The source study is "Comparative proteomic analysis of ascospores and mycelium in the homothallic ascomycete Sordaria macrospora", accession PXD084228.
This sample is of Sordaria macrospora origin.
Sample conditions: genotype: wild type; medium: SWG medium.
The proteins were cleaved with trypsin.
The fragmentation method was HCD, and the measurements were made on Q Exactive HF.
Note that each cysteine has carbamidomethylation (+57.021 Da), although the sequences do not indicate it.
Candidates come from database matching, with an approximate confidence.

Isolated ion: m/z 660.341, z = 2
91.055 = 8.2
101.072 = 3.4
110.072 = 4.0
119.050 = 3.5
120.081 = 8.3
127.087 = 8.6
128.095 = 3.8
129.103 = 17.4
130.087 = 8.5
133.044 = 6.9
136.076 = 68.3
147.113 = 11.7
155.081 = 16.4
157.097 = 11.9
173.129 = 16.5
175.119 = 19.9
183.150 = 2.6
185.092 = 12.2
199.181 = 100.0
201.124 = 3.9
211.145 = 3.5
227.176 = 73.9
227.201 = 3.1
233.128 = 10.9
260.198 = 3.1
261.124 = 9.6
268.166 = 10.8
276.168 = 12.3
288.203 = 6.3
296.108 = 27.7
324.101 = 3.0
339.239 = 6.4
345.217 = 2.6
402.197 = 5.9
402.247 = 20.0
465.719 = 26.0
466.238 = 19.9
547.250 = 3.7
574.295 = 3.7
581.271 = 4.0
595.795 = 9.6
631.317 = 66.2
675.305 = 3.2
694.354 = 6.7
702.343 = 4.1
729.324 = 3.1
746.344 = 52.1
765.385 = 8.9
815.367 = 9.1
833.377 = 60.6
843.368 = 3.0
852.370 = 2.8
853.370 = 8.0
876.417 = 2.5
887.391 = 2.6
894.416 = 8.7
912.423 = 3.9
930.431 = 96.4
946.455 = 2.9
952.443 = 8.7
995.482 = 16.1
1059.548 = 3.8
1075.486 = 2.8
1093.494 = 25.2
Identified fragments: 199.181 a2, 930.431 y9, 227.176 b2, 136.076 immonium Y, 631.317 y6, 833.377 y8, 746.344 y7, 465.719 y9^2+, 1093.494 y10, 402.247 y3, 175.119 y1, 185.092 PS internal, 157.097 PS-CO internal, 233.128 YP-CO internal, 261.124 YP internal, 815.367 y8-H2O, 288.203 y2, 912.423 y9-H2O, 547.250 y10^2+, 574.295 y5, 729.324 y7-NH3, 1075.486 y10-H2O
Shortlist:
  IIYPSN[Deamidated]GGDNIR - 90%
Bonds covered: 9 of 11
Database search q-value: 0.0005
Taxon: Sordaria macrospora
Order not fixed by the main ion series: G8-D9